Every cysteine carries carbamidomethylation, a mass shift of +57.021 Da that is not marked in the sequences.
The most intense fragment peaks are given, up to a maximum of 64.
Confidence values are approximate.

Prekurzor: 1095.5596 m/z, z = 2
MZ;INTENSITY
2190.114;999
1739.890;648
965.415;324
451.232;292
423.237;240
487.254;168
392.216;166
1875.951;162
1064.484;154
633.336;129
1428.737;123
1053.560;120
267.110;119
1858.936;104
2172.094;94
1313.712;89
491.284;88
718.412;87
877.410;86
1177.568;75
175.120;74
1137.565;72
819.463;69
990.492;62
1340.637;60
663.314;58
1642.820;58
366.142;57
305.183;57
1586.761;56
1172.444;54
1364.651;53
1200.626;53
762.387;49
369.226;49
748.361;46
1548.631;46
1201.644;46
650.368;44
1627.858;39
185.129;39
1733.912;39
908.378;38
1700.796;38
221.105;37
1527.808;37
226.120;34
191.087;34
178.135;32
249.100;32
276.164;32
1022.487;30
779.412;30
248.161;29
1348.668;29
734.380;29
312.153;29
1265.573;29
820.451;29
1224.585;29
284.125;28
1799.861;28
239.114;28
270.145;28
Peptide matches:
* LAEHPDVDLFSFTGGLVSGTK: near certain, 99%
Formula: C99H152N24O32 | Intensity explained: 64% | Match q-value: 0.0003 | From protein: Betaine aldehyde dehydrogenase (gbsA2, A0ABY3Z0N0) | Species: Streptomyces rimosus | Order not fixed by the main ion series: L1-A2, E3-H4, T20-K21
Identified fragments: 185.129 -> b2, 239.114 -> int EH-CO, 248.161 -> y2, 249.100 -> int EH-H2O, 267.110 -> int EH, 305.183 -> y3, 392.216 -> y4, 423.237 -> a4, 451.232 -> b4, 491.284 -> y5, 663.314 -> b6, 718.412 -> y8, 734.380 -> a7, 762.387 -> b7, 819.463 -> y9, 877.410 -> b8, 990.492 -> b9, 1053.560 -> y11, 1137.565 -> b10, 1200.626 -> y12, 1224.585 -> b11, 1313.712 -> y13, 1428.737 -> y14, 1527.808 -> y15, 1586.761 -> b15, 1642.820 -> y16, 1739.890 -> y17, 1858.936 -> y18-H2O, 2190.114 -> precursor

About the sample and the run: In terms of species, the sample is from Streptomyces rimosus subsp. rimosus. The sample: material: cells. Digestion protease: trypsin. These spectra were measured on Q Exactive HF. Fragment m/z values are singly charged equivalents where a charge could be assigned, and as recorded otherwise.